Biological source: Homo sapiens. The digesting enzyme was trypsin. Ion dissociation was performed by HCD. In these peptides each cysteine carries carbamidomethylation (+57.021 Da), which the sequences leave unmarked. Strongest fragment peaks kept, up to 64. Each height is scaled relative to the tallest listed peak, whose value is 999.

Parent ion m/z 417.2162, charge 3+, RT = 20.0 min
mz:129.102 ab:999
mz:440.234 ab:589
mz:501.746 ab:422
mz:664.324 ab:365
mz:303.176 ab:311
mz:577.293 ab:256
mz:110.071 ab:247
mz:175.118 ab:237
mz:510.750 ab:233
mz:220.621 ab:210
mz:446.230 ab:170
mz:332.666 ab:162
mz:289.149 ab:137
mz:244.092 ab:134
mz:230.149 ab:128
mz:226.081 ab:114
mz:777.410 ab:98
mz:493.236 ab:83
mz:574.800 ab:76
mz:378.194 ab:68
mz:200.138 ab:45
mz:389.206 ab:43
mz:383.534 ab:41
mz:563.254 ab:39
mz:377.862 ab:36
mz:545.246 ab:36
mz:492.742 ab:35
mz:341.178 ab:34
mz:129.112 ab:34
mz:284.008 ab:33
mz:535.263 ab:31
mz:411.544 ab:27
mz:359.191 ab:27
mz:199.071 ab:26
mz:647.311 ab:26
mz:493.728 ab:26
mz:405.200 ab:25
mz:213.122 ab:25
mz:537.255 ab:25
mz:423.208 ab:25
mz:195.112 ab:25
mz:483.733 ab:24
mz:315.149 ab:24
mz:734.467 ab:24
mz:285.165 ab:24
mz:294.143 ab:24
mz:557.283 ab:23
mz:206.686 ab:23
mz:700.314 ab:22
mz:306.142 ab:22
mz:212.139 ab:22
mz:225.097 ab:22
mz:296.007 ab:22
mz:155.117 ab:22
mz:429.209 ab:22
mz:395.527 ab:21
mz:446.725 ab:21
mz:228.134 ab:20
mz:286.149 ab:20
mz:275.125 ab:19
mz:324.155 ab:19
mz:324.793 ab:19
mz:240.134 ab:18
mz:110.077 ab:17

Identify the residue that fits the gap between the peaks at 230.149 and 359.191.
Spacing 129.042 -> glutamate (E), residue mass 129.043.

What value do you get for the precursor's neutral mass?
1248.627 Da, from (m/z − 1.00728) × 3.

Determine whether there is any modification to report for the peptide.
None.

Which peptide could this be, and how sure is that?
TKENLSHHQR - secure

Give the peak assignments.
[(110.071, "imm(H)"), (129.112, "imm(R)"), (175.118, "y1"), (200.138, "int. NL-CO"), (212.139, "b2-H2O"), (213.122, "b2-NH3"), (220.621, "y3^2"), (225.097, "int. SH"), (226.081, "int. EN-H2O"), (228.134, "int. NL"), (230.149, "b2"), (244.092, "int. EN"), (275.125, "int. HH"), (285.165, "y2-H2O"), (286.149, "y2-NH3"), (289.149, "y4^2"), (303.176, "y2"), (324.155, "y5-NH3^2"), (332.666, "y5^2"), (341.178, "b3-H2O"), (359.191, "b3"), (383.534, "y9^3"), (389.206, "y6^2"), (411.544, "precursor-NH3^3"), (423.208, "y3-NH3"), (440.234, "y3"), (446.230, "y7^2"), (501.746, "y8-H2O^2"), (510.750, "y8^2"), (574.800, "y9^2"), (577.293, "y4"), (664.324, "y5"), (777.410, "y6")]